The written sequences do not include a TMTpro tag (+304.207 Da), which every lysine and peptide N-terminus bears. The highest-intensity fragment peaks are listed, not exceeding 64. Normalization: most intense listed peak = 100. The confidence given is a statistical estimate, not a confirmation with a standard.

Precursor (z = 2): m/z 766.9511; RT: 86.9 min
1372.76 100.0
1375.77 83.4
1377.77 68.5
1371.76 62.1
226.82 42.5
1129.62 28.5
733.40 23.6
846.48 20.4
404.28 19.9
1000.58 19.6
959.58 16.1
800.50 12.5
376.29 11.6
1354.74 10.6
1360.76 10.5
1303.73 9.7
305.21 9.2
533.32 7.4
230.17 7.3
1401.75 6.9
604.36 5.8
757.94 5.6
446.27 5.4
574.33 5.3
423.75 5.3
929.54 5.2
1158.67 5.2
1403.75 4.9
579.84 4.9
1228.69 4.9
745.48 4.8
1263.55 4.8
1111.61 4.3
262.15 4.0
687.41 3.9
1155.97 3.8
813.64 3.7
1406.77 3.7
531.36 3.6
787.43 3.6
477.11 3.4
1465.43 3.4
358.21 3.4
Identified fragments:
262.15,y2
446.27,y4
574.33,y5
687.41,y6
800.50,y7
929.54,y8
1000.58,y9
1129.62,y10
404.28,b1
533.32,b2
604.36,b3
733.40,b4
846.48,b5
959.58,b6
1158.67,b8
358.21,y3-NH3
1111.61,y10-H2O
376.29,a1
757.94,precursor-H2O++
305.21,intact tag
Sequences that fit:
1. VEAELLQALSR (confidence 99%)
PTMs: only the fixed ones | Formula: C61[13C]7H118N16[15N]2O21 | Theoretical neutral mass: 1531.8894 Da | Error: -1.2 ppm | Share of listed intensity explained: 32% | Cleavages seen: 9 of 10 | From protein: Putative exonuclease (Bd3140, Q6MIL5) | Location: 194-204 | Species: Bdellovibrio bacteriovorus

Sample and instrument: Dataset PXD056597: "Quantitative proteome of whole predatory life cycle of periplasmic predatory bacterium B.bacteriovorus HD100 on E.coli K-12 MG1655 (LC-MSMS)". This one is from Bdellovibrio bacteriovorus HD100. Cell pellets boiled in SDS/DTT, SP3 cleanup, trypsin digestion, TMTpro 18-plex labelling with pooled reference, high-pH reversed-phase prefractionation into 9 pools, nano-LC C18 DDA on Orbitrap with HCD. The protein sample was treated with trypsin for digestion. The experiment used Orbitrap Fusion Lumos as its mass spectrometer.